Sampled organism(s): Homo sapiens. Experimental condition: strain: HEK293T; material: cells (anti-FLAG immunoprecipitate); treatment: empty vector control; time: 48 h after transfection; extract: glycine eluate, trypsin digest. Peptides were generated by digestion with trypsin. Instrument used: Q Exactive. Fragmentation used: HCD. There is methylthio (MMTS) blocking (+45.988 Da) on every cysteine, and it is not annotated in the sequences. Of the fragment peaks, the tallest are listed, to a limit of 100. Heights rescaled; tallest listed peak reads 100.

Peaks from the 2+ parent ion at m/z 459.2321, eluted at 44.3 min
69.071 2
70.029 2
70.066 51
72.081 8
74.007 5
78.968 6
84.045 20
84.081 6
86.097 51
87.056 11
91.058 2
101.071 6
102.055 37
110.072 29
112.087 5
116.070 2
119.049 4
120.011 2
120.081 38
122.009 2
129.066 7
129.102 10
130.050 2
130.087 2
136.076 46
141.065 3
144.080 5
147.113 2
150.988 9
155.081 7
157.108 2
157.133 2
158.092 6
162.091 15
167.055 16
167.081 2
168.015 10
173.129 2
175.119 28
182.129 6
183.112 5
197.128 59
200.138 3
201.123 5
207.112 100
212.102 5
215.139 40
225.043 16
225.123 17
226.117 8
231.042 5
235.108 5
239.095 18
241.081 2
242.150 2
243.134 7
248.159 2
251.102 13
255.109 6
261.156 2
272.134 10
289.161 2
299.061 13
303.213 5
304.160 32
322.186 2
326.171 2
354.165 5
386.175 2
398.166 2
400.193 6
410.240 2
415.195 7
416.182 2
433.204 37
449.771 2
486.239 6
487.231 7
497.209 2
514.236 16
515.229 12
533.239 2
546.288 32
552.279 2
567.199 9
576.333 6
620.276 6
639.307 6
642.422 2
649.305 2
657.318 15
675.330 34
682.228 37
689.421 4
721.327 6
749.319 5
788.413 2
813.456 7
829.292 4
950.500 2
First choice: ELEIEER - firm
Modified residues: none
Formula: C38H64N10O16
Monoisotopic mass: 916.4502 Da
Precursor mass error: -0.6 ppm
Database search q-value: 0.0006
From protein: Eukaryotic translation initiation factor 3 subunit A (EIF3A, Q14152)
Peak labels:
84.045	imm E-H2O
86.097	imm L/I
102.055	a1
112.087	imm R-NH3
157.108	y1-H2O
158.092	y1-NH3
175.119	y1
215.139	a2
225.123	b2-H2O
243.134	b2
304.160	y2
354.165	b3-H2O
415.195	y3-H2O
433.204	y3
546.288	y4
657.318	y5-H2O
675.330	y5
788.413	y6